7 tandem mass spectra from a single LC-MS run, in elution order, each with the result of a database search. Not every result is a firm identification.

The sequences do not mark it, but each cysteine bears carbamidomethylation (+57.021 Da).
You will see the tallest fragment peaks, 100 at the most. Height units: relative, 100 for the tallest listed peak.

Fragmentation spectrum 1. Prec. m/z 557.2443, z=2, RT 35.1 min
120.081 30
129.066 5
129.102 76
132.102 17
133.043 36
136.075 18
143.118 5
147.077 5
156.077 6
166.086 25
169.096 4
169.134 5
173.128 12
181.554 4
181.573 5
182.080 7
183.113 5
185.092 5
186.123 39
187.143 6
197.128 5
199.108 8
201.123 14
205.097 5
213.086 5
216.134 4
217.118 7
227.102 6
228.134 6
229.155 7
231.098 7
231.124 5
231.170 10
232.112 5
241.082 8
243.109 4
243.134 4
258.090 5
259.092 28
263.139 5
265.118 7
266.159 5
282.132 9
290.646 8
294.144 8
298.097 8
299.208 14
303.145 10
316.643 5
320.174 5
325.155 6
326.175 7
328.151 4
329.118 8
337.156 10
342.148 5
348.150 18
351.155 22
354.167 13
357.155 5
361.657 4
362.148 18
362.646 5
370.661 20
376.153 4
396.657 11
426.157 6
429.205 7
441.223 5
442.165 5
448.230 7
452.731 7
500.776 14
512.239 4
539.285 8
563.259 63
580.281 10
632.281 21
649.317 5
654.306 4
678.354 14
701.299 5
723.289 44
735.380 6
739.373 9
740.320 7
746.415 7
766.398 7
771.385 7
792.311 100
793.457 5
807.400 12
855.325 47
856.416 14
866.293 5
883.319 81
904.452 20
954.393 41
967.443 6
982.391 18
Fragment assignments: no assignments
Call: none found

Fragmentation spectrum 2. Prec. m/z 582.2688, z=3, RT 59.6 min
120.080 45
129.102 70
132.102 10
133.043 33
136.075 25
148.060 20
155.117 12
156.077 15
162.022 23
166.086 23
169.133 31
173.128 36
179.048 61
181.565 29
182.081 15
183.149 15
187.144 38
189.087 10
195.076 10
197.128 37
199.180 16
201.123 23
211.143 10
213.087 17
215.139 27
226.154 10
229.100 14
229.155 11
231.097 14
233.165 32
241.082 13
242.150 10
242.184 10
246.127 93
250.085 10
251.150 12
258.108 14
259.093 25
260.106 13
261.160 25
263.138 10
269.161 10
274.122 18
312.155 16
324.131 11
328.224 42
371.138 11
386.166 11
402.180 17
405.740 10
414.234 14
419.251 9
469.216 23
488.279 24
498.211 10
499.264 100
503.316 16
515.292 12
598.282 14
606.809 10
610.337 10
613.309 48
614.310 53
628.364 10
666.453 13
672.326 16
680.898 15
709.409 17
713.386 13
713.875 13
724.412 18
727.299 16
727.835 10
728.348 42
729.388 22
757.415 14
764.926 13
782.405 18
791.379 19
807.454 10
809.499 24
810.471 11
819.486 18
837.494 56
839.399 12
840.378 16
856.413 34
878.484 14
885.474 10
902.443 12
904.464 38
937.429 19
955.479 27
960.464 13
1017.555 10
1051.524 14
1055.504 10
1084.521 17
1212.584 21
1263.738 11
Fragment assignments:
132.102 y(1) +L
269.161 y(2) +H
728.348 y(6)
856.413 y(7) +Q
955.479 y(8) +V
1084.521 y(9) +E
1212.584 y(10) +Q
274.122 b(2) +CL
402.180 b(3) +Q
251.150 y(2)-H2O
598.282 y(10)-NH3++
727.835 y(12)-NH3++
133.043 a(1)
246.127 a(2)
Call: CLQMQEVQGDRMHL - 99%

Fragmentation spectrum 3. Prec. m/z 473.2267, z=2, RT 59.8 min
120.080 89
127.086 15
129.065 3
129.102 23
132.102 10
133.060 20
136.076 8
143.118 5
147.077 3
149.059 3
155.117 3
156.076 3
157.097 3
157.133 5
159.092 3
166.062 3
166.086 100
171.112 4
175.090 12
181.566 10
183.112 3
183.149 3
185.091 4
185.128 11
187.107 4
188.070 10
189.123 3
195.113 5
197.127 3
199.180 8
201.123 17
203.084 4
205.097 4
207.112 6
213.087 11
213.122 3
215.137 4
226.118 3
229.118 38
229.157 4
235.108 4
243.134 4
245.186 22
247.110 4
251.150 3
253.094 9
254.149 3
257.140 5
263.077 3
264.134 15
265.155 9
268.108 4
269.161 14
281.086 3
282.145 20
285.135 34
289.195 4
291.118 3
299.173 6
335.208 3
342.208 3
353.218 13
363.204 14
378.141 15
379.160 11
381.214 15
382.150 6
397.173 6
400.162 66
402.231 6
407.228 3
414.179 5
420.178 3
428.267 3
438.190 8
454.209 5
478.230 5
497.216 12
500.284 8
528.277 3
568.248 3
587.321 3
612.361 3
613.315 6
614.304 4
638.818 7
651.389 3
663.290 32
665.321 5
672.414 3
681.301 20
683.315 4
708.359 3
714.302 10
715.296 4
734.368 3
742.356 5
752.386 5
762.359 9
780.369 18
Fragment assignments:
166.086 y(1) +F
265.155 y(2) +V
285.135 b(2) +FH
400.162 b(3) +D
497.216 b(4) +P
681.301 b(6) +PS
780.369 b(7) +V
528.277 y(5)-H2O
382.150 b(3)-H2O
663.290 b(6)-H2O
762.359 b(7)-H2O
257.140 a(2)
157.097 internal PS-CO
185.091 internal PS
187.107 internal SV
195.113 internal PP
213.087 internal DP
253.094 internal HD
264.134 internal PPS-H2O
282.145 internal PPS
381.214 internal PPSV
397.173 internal DPPS
120.080 immonium F
Call: FHDPPSVF - 85%

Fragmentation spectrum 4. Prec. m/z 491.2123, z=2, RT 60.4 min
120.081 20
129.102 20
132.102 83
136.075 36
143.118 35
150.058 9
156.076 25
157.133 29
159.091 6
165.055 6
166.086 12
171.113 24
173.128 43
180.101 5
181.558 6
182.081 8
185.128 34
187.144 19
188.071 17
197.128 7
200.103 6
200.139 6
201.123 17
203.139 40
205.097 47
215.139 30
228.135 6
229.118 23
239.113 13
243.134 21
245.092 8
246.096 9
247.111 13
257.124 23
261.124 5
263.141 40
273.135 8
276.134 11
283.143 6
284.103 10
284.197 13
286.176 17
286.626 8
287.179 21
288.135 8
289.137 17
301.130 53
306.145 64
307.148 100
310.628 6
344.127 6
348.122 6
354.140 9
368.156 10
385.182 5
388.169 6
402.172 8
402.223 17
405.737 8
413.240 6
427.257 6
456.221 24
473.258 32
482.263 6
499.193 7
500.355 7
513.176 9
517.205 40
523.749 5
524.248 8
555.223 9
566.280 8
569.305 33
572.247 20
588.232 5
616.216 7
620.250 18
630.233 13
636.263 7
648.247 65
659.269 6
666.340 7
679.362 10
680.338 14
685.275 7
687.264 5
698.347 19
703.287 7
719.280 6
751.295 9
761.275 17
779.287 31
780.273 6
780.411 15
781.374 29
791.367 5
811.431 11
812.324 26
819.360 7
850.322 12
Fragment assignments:
132.102 y(1) +L
203.139 y(2) +A
301.130 b(2) +YH
402.172 b(3) +T
517.205 b(4) +D
648.247 b(5) +M
779.287 b(6) +M
850.322 b(7) +A
185.128 y(2)-H2O
499.193 b(4)-H2O
630.233 b(5)-H2O
761.275 b(6)-H2O
273.135 a(2)
620.250 a(5)
751.295 a(6)
348.122 internal TDM
354.140 internal HTD
136.075 immonium Y
Call: YHTDMMAL - 95%

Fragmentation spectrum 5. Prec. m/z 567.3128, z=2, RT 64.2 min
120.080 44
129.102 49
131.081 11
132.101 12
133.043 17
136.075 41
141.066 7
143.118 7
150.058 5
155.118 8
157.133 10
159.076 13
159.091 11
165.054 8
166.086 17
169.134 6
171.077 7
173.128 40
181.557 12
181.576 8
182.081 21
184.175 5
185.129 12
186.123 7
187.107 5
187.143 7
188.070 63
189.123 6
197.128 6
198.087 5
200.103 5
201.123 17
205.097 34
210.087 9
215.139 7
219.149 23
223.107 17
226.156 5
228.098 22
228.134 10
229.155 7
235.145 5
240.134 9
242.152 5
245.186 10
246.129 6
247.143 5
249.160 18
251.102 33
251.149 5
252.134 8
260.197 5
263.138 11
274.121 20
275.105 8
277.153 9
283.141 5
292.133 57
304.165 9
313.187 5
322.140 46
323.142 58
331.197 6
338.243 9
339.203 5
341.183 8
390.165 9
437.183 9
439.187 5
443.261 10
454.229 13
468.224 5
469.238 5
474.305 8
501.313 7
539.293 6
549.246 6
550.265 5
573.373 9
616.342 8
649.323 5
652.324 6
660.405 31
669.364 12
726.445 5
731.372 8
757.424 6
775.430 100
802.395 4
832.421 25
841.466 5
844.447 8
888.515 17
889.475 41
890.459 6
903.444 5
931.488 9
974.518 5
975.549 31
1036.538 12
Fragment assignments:
132.101 y(1) +L
474.305 y(4) +RSV
573.373 y(5) +V
660.405 y(6) +S
775.430 y(7) +D
888.515 y(8) +I
975.549 y(9) +S
159.076 b(2) +GT
903.444 b(9)
757.424 y(7)-H2O
141.066 b(2)-H2O
228.098 b(3)-H2O
341.183 b(4)-H2O
131.081 a(2)
Call: GTSIDSVRSVL - 99%

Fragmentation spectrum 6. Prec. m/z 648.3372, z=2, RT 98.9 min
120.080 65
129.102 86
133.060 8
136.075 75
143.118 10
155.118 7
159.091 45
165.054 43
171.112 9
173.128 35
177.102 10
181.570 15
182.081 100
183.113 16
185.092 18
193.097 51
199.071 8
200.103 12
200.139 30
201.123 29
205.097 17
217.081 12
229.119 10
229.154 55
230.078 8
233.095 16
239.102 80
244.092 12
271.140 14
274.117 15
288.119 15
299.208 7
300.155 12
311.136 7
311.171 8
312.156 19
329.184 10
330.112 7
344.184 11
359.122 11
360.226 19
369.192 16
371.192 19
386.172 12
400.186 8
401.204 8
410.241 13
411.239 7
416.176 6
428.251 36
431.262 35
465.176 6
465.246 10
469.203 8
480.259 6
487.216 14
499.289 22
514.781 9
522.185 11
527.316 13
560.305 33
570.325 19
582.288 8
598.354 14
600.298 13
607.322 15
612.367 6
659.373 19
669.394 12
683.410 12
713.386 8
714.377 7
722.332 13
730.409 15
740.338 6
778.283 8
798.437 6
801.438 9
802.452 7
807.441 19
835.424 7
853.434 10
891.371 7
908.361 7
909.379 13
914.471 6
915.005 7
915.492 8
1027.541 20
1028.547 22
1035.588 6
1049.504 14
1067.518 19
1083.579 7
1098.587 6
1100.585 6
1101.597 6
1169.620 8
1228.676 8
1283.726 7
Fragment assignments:
229.154 y(2) +PL
344.184 y(3) +D
1035.588 y(10)
740.338 b(7)
853.434 b(8) +L
1067.518 b(10) +VD
330.112 b(3)-H2O
722.332 b(7)-H2O
835.424 b(8)-H2O
1049.504 b(10)-H2O
233.095 a(2)
Call: EMSIAAHLVDPL - 70%

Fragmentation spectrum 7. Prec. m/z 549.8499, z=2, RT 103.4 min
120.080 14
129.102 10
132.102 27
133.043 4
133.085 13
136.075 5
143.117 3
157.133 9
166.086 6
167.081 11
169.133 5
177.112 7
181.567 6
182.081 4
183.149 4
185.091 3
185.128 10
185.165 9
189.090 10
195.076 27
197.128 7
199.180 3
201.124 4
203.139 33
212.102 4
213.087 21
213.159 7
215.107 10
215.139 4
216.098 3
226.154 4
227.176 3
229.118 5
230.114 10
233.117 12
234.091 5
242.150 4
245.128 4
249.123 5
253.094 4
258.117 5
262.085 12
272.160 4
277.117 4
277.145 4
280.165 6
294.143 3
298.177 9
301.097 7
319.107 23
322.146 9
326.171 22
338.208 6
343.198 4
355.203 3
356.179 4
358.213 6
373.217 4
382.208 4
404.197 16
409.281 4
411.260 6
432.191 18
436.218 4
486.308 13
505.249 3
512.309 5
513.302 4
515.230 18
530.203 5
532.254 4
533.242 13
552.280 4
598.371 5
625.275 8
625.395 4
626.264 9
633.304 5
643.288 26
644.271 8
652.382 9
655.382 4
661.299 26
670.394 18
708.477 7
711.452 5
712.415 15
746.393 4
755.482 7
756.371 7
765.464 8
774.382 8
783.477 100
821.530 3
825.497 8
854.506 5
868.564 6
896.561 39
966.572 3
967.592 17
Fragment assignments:
132.102 y(1) +L
203.139 y(2) +A
226.154 b(2) +KP
373.217 b(3) +F
486.308 b(4) +L
670.394 b(6) +PS
783.477 b(7) +I
896.561 b(8) +I
967.592 b(9) +A
185.128 y(2)-H2O
652.382 b(6)-H2O
765.464 b(7)-H2O
755.482 a(7)
868.564 a(8)
280.165 internal LPS-H2O
298.177 internal LPS
358.213 internal PFL
411.260 internal LPSI
655.382 internal PFLPSI
120.080 immonium F
Call: KPFLPSIIAL - 98%

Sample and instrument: This one is from Homo sapiens. The study determines cryo-EM structures of assembled TDP-43 filaments from prefrontal cortex of individuals with type A FTLD-TDP. Mass spectrometry of the sarkosyl-insoluble, pronase-treated filament fraction was used to identify post-translational modifications of assembled TDP-43. The two runs are STAGE-tip fractions of chymotryptic digests; there is no control group. Proteins were digested with chymotrypsin. The instrument in this experiment was Orbitrap Eclipse; ions were fragmented by HCD.